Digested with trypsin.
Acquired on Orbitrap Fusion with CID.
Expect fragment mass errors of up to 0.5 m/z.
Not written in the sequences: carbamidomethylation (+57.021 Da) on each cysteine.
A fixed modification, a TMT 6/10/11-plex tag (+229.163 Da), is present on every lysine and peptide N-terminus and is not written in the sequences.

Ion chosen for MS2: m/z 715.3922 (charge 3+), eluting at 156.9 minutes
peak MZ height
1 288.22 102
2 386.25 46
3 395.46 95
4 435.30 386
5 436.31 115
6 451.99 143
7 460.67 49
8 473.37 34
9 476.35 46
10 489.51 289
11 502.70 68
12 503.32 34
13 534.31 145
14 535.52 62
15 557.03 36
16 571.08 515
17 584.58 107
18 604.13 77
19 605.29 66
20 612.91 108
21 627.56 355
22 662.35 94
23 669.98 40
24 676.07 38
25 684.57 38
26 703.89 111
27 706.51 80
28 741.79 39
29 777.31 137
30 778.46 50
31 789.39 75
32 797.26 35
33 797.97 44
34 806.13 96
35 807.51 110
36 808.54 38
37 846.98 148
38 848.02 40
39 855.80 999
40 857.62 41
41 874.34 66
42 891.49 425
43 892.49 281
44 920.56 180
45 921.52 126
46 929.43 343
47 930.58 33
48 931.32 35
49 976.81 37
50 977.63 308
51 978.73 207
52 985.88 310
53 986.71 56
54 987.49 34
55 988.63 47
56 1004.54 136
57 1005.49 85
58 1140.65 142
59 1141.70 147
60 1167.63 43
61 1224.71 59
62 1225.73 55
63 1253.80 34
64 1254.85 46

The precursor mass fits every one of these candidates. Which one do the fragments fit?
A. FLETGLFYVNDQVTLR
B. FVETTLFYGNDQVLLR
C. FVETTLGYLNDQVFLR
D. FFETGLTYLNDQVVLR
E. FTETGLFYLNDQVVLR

C (FVETTLGYLNDQVFLR). Match counts for b and y ions: 5 for A, 9 for B, 20 for C, 1 for D and 1 for E.

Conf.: 99%
Ion assignments: 288.22 is y2, 435.30 is y3, 436.31 is y3 13C, 476.35 is b2, 489.51 is b7^2+, 534.31 is y4, 571.08 is b8^2+, 584.58 is y9^2+, 612.91 is y10^2+, 627.56 is b9^2+, 662.35 is y5, 684.57 is b10^2+, 706.51 is b4, 777.31 is y6, 778.46 is y6 13C, 789.39 is b5-H2O, 806.13 is b12^2+, 807.51 is b5, 808.54 is b5 13C, 855.80 is b13^2+, 891.49 is y7, 892.49 is y7 13C, 920.56 is b6, 921.52 is b6 13C, 929.43 is b14^2+, 977.63 is b7, 978.73 is b7 13C, 985.88 is b15^2+, 1004.54 is y8, 1005.49 is y8 13C, 1140.65 is b8, 1167.63 is y9, 1224.71 is y10, 1225.73 is y10 13C, 1253.80 is b9